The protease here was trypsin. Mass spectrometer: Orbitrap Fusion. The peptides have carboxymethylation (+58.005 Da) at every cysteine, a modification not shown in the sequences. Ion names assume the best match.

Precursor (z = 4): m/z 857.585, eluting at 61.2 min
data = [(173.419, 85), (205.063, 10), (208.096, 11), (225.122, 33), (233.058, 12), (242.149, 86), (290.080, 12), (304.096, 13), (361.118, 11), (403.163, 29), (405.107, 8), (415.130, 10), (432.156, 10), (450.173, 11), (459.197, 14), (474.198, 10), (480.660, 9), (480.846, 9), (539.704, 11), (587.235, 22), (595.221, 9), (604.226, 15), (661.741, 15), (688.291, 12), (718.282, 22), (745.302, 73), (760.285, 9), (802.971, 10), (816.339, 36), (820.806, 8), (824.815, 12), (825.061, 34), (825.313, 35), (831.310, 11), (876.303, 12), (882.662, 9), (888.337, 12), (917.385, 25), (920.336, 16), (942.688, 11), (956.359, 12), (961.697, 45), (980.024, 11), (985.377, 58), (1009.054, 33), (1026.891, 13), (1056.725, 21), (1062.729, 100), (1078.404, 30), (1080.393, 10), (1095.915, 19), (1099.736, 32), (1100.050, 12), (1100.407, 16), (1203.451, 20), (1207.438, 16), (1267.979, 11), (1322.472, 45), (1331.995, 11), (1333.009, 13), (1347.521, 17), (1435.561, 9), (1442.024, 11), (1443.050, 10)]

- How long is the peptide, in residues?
  Number of residues: 29.

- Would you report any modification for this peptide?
  Modifications to report: none.

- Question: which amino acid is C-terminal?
  Arginine, R.

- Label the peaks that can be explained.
  450.173 y3, 587.235 y4, 688.291 y5, 745.302 y6, 816.339 y7, 917.385 y8, 459.197 y8²⁺, 1078.404 y9, 539.704 y9²⁺, 1207.438 y10, 604.226 y10²⁺, 1322.472 y11, 661.741 y11²⁺, 1435.561 y12, 718.282 y12²⁺, 920.336 y15²⁺, 1026.891 y17²⁺, 1203.451 y20²⁺, 1331.995 y22²⁺, 888.337 y22³⁺, 942.688 y23³⁺, 1442.024 y24²⁺, 961.697 y24³⁺, 985.377 y25³⁺, 1009.054 y26³⁺, 1062.729 y27³⁺, 242.149 b2, 403.163 b3, 474.198 b4, 595.221 y10-H2O²⁺, 831.310 y14-NH3²⁺, 225.122 b2-NH3, 1333.009 b23-H2O²⁺, 205.063 internal CA-CO, 233.058 internal CA, 290.080 internal QC, 304.096 internal CAA, 361.118 internal QCA, 405.107 internal CQD, 432.156 internal QCAA

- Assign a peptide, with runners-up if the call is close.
  IQCAAGYEQSEHNVCQDIDECTAGTHNCR 0.99

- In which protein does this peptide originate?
  EGF-containing fibulin-like extracellular matrix protein 1 (EFEMP1, Q12805), residues 157 to 185.

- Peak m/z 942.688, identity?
  Peak m/z 942.688 -> y23³⁺: the last 23 residues (YEQSEHNVCQDIDECTAGTHNCR), charge 3+.

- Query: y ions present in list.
  y3, y4, y5, y6, y7, y8, y9, y10, y11, y12, y15, y17, y20, y22, y23, y24, y25, y26 and y27.

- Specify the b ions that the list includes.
  b2, b3 and b4.